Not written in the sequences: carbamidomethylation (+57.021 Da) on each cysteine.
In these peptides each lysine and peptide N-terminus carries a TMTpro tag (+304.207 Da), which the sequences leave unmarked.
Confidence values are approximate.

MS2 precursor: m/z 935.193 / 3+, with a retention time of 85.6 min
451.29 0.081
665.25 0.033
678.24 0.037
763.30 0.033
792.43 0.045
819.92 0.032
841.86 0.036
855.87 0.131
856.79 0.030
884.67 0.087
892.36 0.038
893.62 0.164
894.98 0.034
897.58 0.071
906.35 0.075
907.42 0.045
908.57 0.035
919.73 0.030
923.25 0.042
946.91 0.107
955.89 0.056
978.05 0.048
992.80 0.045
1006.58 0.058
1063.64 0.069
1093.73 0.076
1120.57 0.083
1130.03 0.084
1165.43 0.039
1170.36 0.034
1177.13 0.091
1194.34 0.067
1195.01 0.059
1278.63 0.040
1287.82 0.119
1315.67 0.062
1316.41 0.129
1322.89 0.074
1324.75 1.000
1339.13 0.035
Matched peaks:
m/z 451.29: y1
m/z 792.43: y4
m/z 893.62: y5
m/z 992.80: y6
m/z 1093.73: y7
m/z 884.67: y10^2+
m/z 1170.36: y15^2+
m/z 665.25: b3
m/z 1165.43: b7
m/z 1278.63: b8
m/z 855.87: b9^2+
m/z 1006.58: b12^2+
m/z 1063.64: b13^2+
m/z 1120.57: b14^2+
m/z 1177.13: b15^2+
m/z 897.58: b10-H2O^2+
m/z 946.91: b11-H2O^2+
Assignment: CAELEEELKTVTNNLK (near certain, 99%)
Theoretical neutral mass: 2802.5619 Da
Matched intensity: 36%
Backbone bonds with an ion: 12 of 15
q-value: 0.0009
Neutral mass: 2802.557 Da
Order not fixed by the main ion series: A2-E3, L4-E6

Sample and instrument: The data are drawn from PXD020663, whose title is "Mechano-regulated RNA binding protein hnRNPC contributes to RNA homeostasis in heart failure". Sample organism: Homo sapiens. The sample was digested using trypsin. Instrument used: Orbitrap Fusion Lumos. Fragmentation used: CID. Low-resolution MS/MS; allow 0.5 m/z on fragment masses.